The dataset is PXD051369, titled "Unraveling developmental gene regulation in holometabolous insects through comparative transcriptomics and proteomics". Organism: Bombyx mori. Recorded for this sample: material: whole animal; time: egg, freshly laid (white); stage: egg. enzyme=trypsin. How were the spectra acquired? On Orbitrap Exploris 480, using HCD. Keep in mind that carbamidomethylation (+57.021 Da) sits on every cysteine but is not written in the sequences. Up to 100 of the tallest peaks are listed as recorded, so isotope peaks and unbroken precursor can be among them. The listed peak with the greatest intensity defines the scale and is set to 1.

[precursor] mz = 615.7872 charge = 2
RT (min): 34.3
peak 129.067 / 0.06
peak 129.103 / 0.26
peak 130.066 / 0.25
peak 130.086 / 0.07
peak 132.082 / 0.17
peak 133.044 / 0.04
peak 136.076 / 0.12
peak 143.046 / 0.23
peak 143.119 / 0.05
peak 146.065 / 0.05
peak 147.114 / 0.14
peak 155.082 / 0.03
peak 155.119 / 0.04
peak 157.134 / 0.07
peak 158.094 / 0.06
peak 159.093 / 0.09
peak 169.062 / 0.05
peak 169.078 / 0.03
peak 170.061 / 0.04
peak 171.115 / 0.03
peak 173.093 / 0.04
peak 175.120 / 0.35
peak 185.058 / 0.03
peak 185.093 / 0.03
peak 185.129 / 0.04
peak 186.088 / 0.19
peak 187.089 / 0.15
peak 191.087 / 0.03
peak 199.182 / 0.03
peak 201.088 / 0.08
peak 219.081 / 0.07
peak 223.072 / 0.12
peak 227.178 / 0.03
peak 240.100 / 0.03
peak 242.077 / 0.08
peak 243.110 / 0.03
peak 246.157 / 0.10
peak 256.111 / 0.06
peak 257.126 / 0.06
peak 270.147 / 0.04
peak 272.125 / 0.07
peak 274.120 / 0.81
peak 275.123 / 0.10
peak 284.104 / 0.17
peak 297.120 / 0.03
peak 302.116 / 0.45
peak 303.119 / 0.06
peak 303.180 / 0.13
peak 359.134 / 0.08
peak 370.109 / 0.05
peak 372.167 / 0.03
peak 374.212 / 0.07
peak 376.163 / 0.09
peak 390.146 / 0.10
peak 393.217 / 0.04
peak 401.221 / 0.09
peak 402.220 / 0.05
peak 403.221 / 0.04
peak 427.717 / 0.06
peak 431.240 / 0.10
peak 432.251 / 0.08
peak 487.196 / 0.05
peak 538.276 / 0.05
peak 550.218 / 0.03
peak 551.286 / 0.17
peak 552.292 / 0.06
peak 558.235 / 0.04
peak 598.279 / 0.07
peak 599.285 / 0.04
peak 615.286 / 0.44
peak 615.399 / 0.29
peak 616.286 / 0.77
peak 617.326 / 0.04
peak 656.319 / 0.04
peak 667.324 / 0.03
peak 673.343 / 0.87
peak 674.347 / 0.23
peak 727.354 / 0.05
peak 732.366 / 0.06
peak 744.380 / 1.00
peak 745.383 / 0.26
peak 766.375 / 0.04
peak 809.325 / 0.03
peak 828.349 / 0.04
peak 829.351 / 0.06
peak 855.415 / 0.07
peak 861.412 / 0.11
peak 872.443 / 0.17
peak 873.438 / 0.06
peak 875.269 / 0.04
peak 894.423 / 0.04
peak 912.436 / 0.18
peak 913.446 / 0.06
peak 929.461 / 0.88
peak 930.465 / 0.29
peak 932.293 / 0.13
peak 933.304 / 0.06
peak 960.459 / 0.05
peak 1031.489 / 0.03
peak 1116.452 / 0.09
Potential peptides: {"DWGQAGGQQGAR": "secure, 99%"}
PTMs: none | Monoisotopic mass: 1229.5537 Da | Precursor mass error: +5.0 ppm | Explained intensity: 53% | Backbone bonds with an ion: 8 of 11 | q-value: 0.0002 | Measured neutral mass: 1229.560 Da | Stretches of unproven order: D1-W2, G6-Q8
Fragment matches: AG internal = 129.067, y_1-NH3+ = 158.094, imm. W = 159.093, y_1+ = 175.120, GQ internal = 186.088, GGQ internal = 243.110, y_2+ = 246.157, QQ internal = 257.126, a_2+ = 274.120, a_2+ 13C = 275.123, b_2-H2O+ = 284.104, b_2+ = 302.116, b_2+ 13C = 303.119, y_3+ = 303.180, b_3+ = 359.134, WGQ internal = 372.167, y_4+ = 431.240, b_4+ = 487.196, b_5+ = 558.235, y_7-NH3+ = 656.319, y_7+ = 673.343, y_7+ 13C = 674.347, y_8-NH3+ = 727.354, y_8+ = 744.380, y_8+ 13C = 745.383, y_9-NH3+ = 855.415, y_9+ = 872.443, y_10-NH3+ = 912.436, y_10-NH3+ 13C = 913.446, y_10+ = 929.461, y_10+ 13C = 930.465